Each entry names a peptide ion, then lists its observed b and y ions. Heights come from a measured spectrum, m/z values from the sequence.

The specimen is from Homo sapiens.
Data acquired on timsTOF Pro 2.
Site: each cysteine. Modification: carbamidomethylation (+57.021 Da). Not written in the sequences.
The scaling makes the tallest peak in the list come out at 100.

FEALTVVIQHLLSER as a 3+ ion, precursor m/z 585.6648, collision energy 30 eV
277.118[44.5] = b2
348.155[48.7] = b3
391.194[55.5] = y3
441.743[63.9] = y7(2+)
461.239[77.0] = b4
498.285[53.9] = y8(2+)
504.278[39.3] = y4
547.819[47.6] = y9(2+)
562.287[41.4] = b5
597.354[57.1] = y10(2+)
617.362[35.6] = y5
647.878[100.0] = y11(2+)
704.420[48.7] = y12(2+)
739.938[58.1] = y13(2+)
754.421[40.8] = y6
804.459[59.7] = y14(2+)
882.479[44.0] = y7
995.563[40.3] = y8
1094.632[21.5] = y9
1193.700[33.0] = y10

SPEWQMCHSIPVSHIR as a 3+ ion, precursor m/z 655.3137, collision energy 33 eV
288.203[30.3] = y2
314.135[44.3] = b3
354.711[49.8] = y6(2+)
425.262[22.9] = y3
500.214[30.3] = b4
512.294[33.3] = y4
523.299[51.8] = y9(2+)
528.705[24.4] = b8(2+)
572.221[40.8] = b9(2+)
603.314[36.8] = y10(2+)
611.362[31.3] = y5
628.273[82.6] = b5
628.763[41.3] = b10(2+)
668.834[50.7] = y11(2+)
677.289[26.4] = b11(2+)
708.415[100.0] = y6
732.864[36.3] = y12(2+)
759.313[31.8] = b6
821.499[23.4] = y7
825.903[45.8] = y13(2+)
838.869[50.2] = b14(2+)
890.424[44.3] = y14(2+)
895.411[51.2] = b15(2+)
908.531[20.4] = y8
919.344[27.9] = b7
1045.590[35.8] = y9
1056.403[17.9] = b8
1143.435[30.3] = b9
1205.621[17.4] = y10

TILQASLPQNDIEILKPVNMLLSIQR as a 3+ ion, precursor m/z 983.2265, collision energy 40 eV
328.223[70.7] = b3
456.282[38.1] = b4
503.294[23.2] = y4
527.319[74.6] = b5
585.837[77.9] = y10(2+)
614.351[39.2] = b6
649.884[43.7] = y11(2+)
727.435[100.0] = b7
827.490[70.2] = y14(2+)
941.545[70.2] = y16(2+)
998.567[44.2] = y17(2+)
1062.596[44.2] = y18(2+)
1073.614[49.2] = y9
1111.122[59.7] = y19(2+)
1167.664[33.7] = y20(2+)
1170.666[26.5] = y10
1211.180[39.8] = y21(2+)
1246.699[45.8] = y22(2+)
1310.728[19.3] = y23(2+)

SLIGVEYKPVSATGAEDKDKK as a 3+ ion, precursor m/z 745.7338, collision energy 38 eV
275.208[57.1] = y2
371.229[99.1] = b4
390.235[83.9] = y3
518.330[41.1] = y4
575.291[100.0] = y11(2+)
673.352[94.6] = y13(2+)
737.399[54.4] = y14(2+)
762.399[18.8] = y6
762.403[30.3] = b7
818.931[96.4] = y15(2+)
833.436[53.6] = y7
890.458[89.3] = y8
932.986[79.4] = y17(2+)
961.497[59.8] = y18(2+)
980.997[31.2] = b19(2+)
991.505[42.8] = y9
1018.039[46.4] = y19(2+)
1345.696[40.2] = y13

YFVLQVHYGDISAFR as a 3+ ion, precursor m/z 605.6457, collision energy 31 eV
410.207[51.1] = b3
444.242[6.7] = b7(2+)
480.257[42.2] = y4
533.259[77.1] = y9(2+)
582.793[69.6] = y10(2+)
593.341[79.2] = y5
646.823[78.5] = y11(2+)
651.350[86.7] = b5
703.365[54.1] = y12(2+)
708.367[54.8] = y6
747.375[40.0] = b13(2+)
752.899[100.0] = y13(2+)
765.389[74.1] = y7
826.433[53.3] = y14(2+)
928.452[43.0] = y8
1065.511[96.3] = y9
1164.580[30.4] = y10
1292.638[20.7] = y11
1405.722[37.0] = y12

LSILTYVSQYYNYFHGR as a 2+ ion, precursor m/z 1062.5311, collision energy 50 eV
232.140[48.8] = y2
314.207[50.0] = b3
369.199[100.0] = y3
427.292[54.8] = b4
516.268[28.6] = y4
528.339[26.2] = b5
679.331[38.7] = y5
691.403[79.8] = b6
790.471[48.2] = b7
793.374[38.1] = y6
877.503[44.0] = b8
956.437[55.4] = y7
1005.562[28.6] = b9
1119.501[13.7] = y8
1247.559[35.1] = y9
1331.688[35.7] = b11
1334.591[31.0] = y10
1433.660[48.8] = y11
1596.723[5.4] = y12
1608.794[25.0] = b13
1697.771[13.1] = y13

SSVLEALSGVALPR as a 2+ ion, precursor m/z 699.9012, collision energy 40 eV
272.172[51.8] = y2
274.140[31.6] = b3
385.256[14.2] = y3
387.224[33.0] = b4
456.293[41.8] = y4
516.266[41.5] = b5
555.361[33.0] = y5
587.304[15.2] = b6
612.383[42.9] = y6
699.415[100.0] = y7
700.388[28.0] = b7
787.420[3.2] = b8
812.499[44.7] = y8
883.536[74.5] = y9
1012.579[64.2] = y10
1014.547[16.0] = b11
1125.663[38.3] = y11
1224.731[3.2] = y12